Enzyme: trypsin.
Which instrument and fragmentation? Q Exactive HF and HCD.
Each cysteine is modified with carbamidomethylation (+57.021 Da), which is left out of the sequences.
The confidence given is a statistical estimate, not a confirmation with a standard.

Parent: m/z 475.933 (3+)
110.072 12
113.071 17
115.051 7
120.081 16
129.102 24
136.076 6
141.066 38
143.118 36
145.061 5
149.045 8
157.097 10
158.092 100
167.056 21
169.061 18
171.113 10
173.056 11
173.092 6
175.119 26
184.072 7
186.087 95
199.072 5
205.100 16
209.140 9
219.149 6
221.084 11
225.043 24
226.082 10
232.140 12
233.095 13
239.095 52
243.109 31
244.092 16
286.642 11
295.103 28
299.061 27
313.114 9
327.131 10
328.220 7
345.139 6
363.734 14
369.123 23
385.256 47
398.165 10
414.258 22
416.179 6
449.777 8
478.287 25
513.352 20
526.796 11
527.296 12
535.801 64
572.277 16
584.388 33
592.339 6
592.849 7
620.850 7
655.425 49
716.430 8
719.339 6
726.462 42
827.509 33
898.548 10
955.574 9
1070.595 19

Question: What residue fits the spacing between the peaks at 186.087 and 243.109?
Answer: The spacing comes out at 57.022. That corresponds to glycine (G), residue mass 57.021.

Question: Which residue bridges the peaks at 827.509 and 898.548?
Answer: The residue mass of alanine (A) is 71.037, which matches the gap of 71.039.

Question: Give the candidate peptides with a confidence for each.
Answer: NAGLN(deam)GATAAAKPLR
Estimated confidence: high

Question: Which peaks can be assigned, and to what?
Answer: [(158.092, "a2"), (186.087, "b2"), (535.801, "y11++"), (655.425, "y6"), (385.256, "y3"), (726.462, "y7"), (143.118, "int GL-CO"), (827.509, "y8"), (584.388, "y5"), (243.109, "b3"), (175.119, "y1"), (478.287, "y10++"), (414.258, "y8++"), (513.352, "y4"), (1070.595, "y11"), (169.061, "b2-NH3"), (244.092, "int N(deam)GA"), (363.734, "y7++"), (527.296, "y11-H2O++ M+1"), (173.056, "int N(deam)G"), (526.796, "y11-H2O++"), (898.548, "y9"), (226.082, "b3-NH3"), (171.113, "int GL"), (955.574, "y10"), (449.777, "y9++"), (328.220, "y6++"), (620.850, "y13++"), (345.139, "int N(deam)GAT"), (592.339, "y12++"), (173.092, "int AT"), (145.061, "int N(deam)G-CO")]

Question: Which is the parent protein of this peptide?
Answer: Uncharacterized protein (CHLRE_09g392867v5, A0A2K3DCH9), residues 2696 to 2710; the same sequence is also encoded elsewhere (other genes: 1).

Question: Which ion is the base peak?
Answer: m/z: 158.092 | Ion: a2 | Description: the first 2 residues (NA), charge 1+, minus CO